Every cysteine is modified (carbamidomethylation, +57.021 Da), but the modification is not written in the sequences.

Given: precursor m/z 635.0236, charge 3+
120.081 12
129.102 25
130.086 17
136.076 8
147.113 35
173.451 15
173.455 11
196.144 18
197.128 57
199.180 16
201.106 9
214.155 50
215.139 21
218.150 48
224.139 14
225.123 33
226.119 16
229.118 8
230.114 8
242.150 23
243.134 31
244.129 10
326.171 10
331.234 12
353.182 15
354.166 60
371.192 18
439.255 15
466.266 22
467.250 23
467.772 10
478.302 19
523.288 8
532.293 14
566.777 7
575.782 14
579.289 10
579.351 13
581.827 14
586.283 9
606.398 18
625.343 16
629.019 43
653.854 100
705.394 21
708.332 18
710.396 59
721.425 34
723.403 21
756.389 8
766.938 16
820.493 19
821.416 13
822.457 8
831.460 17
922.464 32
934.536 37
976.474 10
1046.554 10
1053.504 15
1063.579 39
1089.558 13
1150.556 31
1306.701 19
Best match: QLELIGSVENVDKFIAK
Confidence: 99%
Theoretical neutral mass: 1902.0462 Da; Error: +1.4 ppm; Matched intensity: 72%; Backbone bonds with an ion: 15 of 16; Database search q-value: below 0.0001; Taxon: Sulfurospirillum multivorans; Order taken from the database: Q1-L2
Peaks accounted for:
| m/z | ion |
|---|---|
| 120.081 | immonium F |
| 129.102 | y1-H2O |
| 130.086 | y1-NH3 |
| 147.113 | y1 |
| 214.155 | a2 |
| 215.139 | int. LE-CO |
| 218.150 | y2 |
| 224.139 | b2-H2O |
| 225.123 | b2-NH3 |
| 229.118 | int. VE |
| 242.150 | b2 |
| 243.134 | int. LE |
| 244.129 | int. DK |
| 331.234 | y3 |
| 353.182 | b3-H2O |
| 354.166 | b3-NH3 |
| 371.192 | b3 |
| 466.266 | b4-H2O |
| 467.250 | b4-NH3 |
| 467.772 | y8 2+ |
| 478.302 | y4 |
| 523.288 | y9-H2O 2+ |
| 532.293 | y9 2+ |
| 579.351 | b5-H2O |
| 581.827 | y10 2+ |
| 606.398 | y5 |
| 625.343 | y11 2+ |
| 629.019 | parent-H2O 3+ |
| 653.854 | y12 2+ |
| 710.396 | y13 2+ |
| 721.425 | y6 |
| 723.403 | b7-H2O |
| 766.938 | y14 2+ |
| 820.493 | y7 |
| 831.460 | y15 2+ |
| 934.536 | y8 |
| 1046.554 | y9-NH3 |
| 1063.579 | y9 |
| 1306.701 | y12 |
Further peaks fit a co-eluting peptide: TQLQDAVPMTLEQEFR (3+, m/z 635.98): b2 230.114, y4 579.289, b5 586.283, y5 708.332, b7 756.389, y6 821.416, y7 922.464, y8 1053.504, y9 1150.556

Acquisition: Species in the dataset: Sulfurospirillum multivorans and Sulfurospirillum cavolei NBRC 109482. Proteins were cut into peptides with trypsin. Acquisition details: instrument Orbitrap Fusion, fragmentation HCD.